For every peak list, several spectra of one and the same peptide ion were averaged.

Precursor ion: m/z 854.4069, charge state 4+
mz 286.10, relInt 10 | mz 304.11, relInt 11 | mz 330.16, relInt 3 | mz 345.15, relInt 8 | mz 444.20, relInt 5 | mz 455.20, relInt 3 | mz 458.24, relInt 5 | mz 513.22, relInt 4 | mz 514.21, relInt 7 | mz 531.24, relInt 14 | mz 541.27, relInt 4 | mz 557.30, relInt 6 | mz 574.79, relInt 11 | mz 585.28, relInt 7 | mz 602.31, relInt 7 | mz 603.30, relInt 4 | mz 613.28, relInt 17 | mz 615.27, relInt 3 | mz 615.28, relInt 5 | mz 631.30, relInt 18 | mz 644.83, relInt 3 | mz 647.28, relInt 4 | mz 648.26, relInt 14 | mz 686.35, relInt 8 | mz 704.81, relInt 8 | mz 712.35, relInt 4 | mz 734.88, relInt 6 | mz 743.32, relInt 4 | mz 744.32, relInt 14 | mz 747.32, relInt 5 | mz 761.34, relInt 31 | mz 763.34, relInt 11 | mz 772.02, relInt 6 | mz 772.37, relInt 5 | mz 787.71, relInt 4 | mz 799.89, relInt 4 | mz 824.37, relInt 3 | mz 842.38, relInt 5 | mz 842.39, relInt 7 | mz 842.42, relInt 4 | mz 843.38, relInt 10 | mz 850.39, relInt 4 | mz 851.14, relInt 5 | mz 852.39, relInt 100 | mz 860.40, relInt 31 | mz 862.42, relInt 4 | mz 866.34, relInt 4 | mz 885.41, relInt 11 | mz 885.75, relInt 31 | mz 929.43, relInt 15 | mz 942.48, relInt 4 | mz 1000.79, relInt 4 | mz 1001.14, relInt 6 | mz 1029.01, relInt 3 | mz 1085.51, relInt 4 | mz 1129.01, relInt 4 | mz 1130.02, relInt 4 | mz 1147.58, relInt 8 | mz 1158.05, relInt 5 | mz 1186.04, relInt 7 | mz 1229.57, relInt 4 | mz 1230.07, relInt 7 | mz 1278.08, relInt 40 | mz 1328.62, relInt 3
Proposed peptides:
- SSEINVMVPSGGADGDW[Oxidation]VEHALPQQYIHSFK, fairly high
PTMs: oxidation on W17
Explained intensity: 64%
Backbone bonds with an ion: 10 of 30
Residues whose order the peaks leave open: S1-E3, I4-N5, V6-M7, P9-S10, D14-E19, H20-L22, P23-K31
Assigned peaks:
286.10,b3-H2O+
304.11,b3+
330.16,int(SEI)
345.15,int(NVM)
444.20,int(SEIN)
458.24,int(INVM)
513.22,b5-H2O+
514.21,b5-NH3+
531.24,b5+
613.28,b6-NH3+
734.88,y12++
743.32,b7-H2O+
744.32,b7-NH3+
761.34,b7+
772.02,y20+++
842.39,b8-H2O+
843.38,b8-NH3+
852.39,y23+++
860.40,b8+
885.41,y24+++
885.75,y24+++ isotope
1129.01,y19++
1147.58,y9+
1186.04,y21++
1229.57,b13+
1278.08,y23++

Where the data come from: The material is from Zea mays. These are CID spectra.